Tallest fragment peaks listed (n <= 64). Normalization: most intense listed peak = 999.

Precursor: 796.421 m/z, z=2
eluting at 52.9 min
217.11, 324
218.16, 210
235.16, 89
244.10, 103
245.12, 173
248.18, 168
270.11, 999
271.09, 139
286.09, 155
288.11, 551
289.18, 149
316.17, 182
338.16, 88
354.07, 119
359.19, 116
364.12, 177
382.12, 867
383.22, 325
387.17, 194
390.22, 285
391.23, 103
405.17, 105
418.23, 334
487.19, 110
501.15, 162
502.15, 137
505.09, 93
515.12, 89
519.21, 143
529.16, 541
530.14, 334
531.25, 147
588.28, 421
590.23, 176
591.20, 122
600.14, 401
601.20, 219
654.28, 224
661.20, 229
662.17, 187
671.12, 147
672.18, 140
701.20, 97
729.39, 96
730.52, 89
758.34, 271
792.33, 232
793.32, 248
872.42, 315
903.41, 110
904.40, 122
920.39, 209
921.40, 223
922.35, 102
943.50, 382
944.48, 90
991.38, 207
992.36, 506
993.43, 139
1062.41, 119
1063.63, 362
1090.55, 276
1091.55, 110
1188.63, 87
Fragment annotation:
- 248.18: y2 +TK
- 418.23: y4 +GL
- 531.25: y5 +L
- 588.28: y6 +G
- 758.34: y8 +GL
- 872.42: y9 +N
- 943.50: y10 +A
- 1090.55: y11 +F
- 217.11: b2 +DT
- 288.11: b3 +A
- 387.17: b4 +V
- 502.15: b5 +D
- 270.11: b3-H2O
- 359.19: a4
- 944.48: y10 M+1
- 1091.55: y11 M+1
Candidate: DTAVDFANGLGLGLTK (very high)
Mods: none
Theoretical neutral mass: 1590.8253 Da
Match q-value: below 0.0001
Source protein: Penicillin-binding protein 1A/1B (ponA, P39793)
Protein positions: 461-476
Precursor neutral mass: 1590.827 Da
Order taken from the database: D1-T2, G9-L10, G13-L14, T15-K16

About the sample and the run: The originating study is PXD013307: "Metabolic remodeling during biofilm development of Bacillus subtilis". Sample from Bacillus subtilis subsp. subtilis NCIB 3610 = ATCC 6051 = DSM 10. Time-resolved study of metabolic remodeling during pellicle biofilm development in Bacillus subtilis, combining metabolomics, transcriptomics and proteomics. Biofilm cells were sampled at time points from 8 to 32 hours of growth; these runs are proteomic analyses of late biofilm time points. Experimental condition: strain: NCIB 3610; material: pellicle biofilm cells; time: 28 h. The proteins had been digested by trypsin. How were the ions fragmented? By HCD. Fragment tolerance: 0.5 m/z.